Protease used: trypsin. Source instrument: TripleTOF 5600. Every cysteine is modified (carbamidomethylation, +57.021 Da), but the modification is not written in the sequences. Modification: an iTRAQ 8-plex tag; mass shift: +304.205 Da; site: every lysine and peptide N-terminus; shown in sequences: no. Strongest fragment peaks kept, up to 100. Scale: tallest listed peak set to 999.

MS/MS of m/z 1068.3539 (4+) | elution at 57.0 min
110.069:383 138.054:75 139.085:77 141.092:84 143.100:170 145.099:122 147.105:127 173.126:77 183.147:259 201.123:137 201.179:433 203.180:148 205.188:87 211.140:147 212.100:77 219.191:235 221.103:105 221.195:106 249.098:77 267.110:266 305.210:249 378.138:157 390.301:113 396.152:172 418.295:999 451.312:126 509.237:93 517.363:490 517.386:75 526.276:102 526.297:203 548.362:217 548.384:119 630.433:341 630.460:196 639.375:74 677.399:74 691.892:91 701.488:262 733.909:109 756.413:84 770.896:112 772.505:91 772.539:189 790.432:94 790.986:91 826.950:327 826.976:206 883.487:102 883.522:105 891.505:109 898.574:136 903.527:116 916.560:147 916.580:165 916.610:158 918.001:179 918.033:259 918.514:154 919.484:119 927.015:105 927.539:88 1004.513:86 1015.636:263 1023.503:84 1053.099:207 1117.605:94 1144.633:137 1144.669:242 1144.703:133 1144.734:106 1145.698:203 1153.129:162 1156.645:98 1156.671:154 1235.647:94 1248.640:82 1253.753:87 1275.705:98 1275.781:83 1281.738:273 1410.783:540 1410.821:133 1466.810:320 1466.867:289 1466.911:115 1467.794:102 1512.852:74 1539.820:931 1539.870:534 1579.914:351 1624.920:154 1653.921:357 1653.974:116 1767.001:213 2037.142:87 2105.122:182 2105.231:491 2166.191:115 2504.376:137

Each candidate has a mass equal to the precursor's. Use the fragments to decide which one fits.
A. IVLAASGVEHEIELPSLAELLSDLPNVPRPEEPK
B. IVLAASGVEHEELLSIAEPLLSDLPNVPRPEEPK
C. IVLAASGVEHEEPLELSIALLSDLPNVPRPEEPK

B = IVLAASGVEHEELLSIAEPLLSDLPNVPRPEEPK. Matching the b and y ions to the spectrum gives 19 for A, 27 for B and 18 for C.

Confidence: almost certain
Fragment assignments: 110.069 [immonium H], 173.126 [int LS-CO], 201.123 [int LS], 212.100 [int PN], 249.098 [int EH-H2O], 267.110 [int EH], 305.210 [whole tag], 378.138 [int EHE-H2O], 390.301 [a1], 396.152 [int EHE], 418.295 [b1], 451.312 [y1], 517.363 [b2], 548.362 [y2], 630.460 [b3], 677.399 [y3], 701.488 [b4], 733.909 [y10++], 772.505 [b5], 826.950 [b13++], 883.487 [b14++], 891.505 [y13++], 898.574 [b7-H2O], 903.527 [y5], 916.580 [b7], 918.001 [b15-H2O++], 927.015 [b15++], 1015.636 [b8], 1053.099 [y16++], 1117.605 [y17++], 1144.633 [y18-NH3++], 1144.703 [b9], 1153.129 [y18++], 1156.671 [y7], 1253.753 [a10], 1281.738 [b10], 1410.783 [b11], 1466.810 [y10], 1539.820 [b12], 1579.914 [y11], 2037.142 [b17], 2105.231 [y16], 2166.191 [b18]